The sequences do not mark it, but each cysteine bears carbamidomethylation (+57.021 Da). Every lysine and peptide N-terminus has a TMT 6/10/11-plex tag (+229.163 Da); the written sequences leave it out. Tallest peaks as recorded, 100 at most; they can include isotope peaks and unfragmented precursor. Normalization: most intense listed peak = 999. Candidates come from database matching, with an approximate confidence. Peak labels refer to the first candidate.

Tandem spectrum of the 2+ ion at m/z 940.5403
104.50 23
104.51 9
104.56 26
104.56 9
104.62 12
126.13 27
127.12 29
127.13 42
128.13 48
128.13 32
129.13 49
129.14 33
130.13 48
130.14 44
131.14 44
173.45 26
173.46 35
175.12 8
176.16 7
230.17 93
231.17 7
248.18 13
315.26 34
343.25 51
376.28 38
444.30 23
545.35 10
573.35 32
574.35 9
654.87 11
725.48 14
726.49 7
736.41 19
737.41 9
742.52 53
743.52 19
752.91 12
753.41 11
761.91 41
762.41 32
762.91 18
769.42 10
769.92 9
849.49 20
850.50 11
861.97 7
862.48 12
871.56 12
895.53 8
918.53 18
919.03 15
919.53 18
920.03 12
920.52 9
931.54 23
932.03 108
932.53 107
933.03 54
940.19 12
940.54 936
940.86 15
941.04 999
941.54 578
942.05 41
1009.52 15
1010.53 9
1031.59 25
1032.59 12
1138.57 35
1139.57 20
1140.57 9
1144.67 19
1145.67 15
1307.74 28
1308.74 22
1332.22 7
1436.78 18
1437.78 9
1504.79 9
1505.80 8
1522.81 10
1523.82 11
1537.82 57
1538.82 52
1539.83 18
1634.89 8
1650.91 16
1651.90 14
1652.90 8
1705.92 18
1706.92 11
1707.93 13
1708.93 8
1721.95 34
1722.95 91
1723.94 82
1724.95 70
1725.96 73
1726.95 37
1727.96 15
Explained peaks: tag reporter = 126.13; tag reporter = 127.12; tag reporter = 127.13; tag reporter = 128.13; tag reporter = 128.13; tag reporter = 129.13; tag reporter = 129.14; tag reporter = 130.13; tag reporter = 130.14; tag reporter = 131.14; whole tag = 230.17; whole tag M+1 = 231.17; a1 = 315.26; b1 = 343.25; y1 = 376.28; b2 = 444.30; a3 = 545.35; b3 = 573.35; b3 M+1 = 574.35; y4-NH3 = 725.48; y4-NH3 M+1 = 726.49; b4 = 736.41; b4 M+1 = 737.41; y4 = 742.52; y4 M+1 = 743.52; b10++ = 752.91; b10++ M+1 = 753.41; y10++ = 769.42; y10++ M+1 = 769.92; b5 = 849.49; b5 M+1 = 850.50; y5 = 871.56; parent-H2O++ = 931.54; parent-NH3++ = 932.03; parent-NH3++ M+1 = 932.53; parent-NH3++ M+2 = 933.03; parent++ = 940.54; parent++ M+1 = 941.04; parent++ M+2 = 941.54; parent++ M+3 = 942.05; b6 = 1009.52; b6 M+1 = 1010.53; y6 = 1031.59; y6 M+1 = 1032.59; b7 = 1138.57; b7 M+1 = 1139.57; b7 M+2 = 1140.57; y7 = 1144.67; y7 M+1 = 1145.67; y8 = 1307.74; y8 M+1 = 1308.74; y9 = 1436.78; y9 M+1 = 1437.78; b10 = 1504.79; b10 M+1 = 1505.80; y10 = 1537.82; y10 M+1 = 1538.82; y10 M+2 = 1539.83
First choice: ITEYLCEPLRK
Match confidence: 0.99
Other possibilities: none
Molecular formula: C79[13C]8H144N18[15N]2O23S; Calculated mass: 1879.0643 Da; Precursor error: +0.9 ppm; Cleavages seen: 8 of 10; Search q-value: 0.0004; Observed mass: 1879.066 Da

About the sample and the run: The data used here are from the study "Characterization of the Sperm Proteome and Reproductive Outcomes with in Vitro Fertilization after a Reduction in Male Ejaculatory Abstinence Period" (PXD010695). Source species: Homo sapiens. Experimental condition: material: sperm from semen; clinical group: normal. enzyme=trypsin. Mass spectrometer Orbitrap Fusion, fragmentation HCD.